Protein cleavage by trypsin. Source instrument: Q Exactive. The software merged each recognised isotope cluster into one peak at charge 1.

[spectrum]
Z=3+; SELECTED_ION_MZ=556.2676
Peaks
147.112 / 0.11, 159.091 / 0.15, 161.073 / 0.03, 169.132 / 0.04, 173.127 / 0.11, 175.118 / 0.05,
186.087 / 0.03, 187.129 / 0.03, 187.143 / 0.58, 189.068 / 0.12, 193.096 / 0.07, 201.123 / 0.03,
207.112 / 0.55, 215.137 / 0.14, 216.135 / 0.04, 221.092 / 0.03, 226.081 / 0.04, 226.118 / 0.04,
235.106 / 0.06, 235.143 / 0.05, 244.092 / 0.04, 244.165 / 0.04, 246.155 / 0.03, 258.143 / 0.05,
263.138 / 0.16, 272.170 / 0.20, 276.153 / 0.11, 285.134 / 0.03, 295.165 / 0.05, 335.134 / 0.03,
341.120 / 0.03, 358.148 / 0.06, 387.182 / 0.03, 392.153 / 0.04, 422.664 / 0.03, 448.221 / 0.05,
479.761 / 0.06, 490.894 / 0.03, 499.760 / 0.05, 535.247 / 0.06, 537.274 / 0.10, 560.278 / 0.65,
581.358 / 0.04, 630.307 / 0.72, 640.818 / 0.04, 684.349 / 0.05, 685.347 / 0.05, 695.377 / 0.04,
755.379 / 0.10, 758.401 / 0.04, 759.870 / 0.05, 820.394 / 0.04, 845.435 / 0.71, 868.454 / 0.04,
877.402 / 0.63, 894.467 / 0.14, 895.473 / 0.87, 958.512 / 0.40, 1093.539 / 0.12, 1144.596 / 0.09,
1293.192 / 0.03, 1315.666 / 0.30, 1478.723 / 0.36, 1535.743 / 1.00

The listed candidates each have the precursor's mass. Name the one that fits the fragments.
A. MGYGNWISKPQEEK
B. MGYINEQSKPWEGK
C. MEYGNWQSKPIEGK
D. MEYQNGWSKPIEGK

Candidate A.

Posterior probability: 99%
Identified fragments: y1 (147.112), immonium W (159.091), a2 (161.073), IS-28 internal (173.127), b2 (189.068), GY-28 internal (193.096), IS internal (201.123), SK internal (216.135), GY internal (221.092), PQ internal (226.118), y2-18 (258.143), y2 (276.153), YGN internal (335.134), GNW internal (358.148), y3-18 (387.182), GYGN internal (392.153), y8^2+ (479.761), y5 (630.307), y6 (758.401), y13-17^2+ (759.870), y7 (845.435), y8 (958.512), y9 (1144.596), y11 (1315.666), y12 (1478.723), y13 (1535.743)